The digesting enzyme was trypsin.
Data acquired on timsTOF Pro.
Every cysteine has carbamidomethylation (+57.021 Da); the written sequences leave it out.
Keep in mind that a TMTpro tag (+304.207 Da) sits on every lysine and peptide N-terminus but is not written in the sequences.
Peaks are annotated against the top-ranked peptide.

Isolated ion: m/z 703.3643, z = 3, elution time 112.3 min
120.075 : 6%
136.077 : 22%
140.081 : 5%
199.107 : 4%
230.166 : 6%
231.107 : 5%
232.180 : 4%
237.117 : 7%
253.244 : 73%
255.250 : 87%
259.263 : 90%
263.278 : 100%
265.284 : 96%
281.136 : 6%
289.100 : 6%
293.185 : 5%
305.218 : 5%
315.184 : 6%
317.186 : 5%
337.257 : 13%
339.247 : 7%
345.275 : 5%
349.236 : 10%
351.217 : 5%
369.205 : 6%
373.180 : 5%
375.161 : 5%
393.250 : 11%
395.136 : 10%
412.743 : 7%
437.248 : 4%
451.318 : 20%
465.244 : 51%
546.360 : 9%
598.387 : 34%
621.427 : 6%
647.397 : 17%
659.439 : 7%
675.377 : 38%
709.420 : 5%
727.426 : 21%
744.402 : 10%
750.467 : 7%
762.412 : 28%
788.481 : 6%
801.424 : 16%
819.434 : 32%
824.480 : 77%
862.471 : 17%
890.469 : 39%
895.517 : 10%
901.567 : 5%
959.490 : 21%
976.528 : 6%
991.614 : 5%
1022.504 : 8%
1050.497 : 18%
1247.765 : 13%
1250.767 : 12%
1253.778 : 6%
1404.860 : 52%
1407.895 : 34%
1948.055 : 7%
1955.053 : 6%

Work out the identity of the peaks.
* 451.318 = y(1)
* 598.387 = y(2)
* 727.426 = y(3)
* 824.480 = y(4)
* 412.743 = y(4)(2+)
* 895.517 = y(5)
* 465.244 = b(1)
* 675.377 = b(3)
* 762.412 = b(4)
* 819.434 = b(5)
* 890.469 = b(6)
* 1050.497 = b(7)
* 709.420 = y(3)-18
* 744.402 = b(4)-18
* 801.424 = b(5)-18
* 437.248 = a(1)
* 862.471 = a(6)
* 1022.504 = a(7)
* 395.136 = int ACY
* 136.077 = imm. Y

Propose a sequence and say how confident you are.
#1 CPLSGACYAPEFK: confident, 99%

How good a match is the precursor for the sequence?
Computed m/z 703.3649, giving -0.8 ppm error.

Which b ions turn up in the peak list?
b1, b3, b4, b5, b6 and b7.

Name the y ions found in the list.
y1, y2, y3, y4 and y5.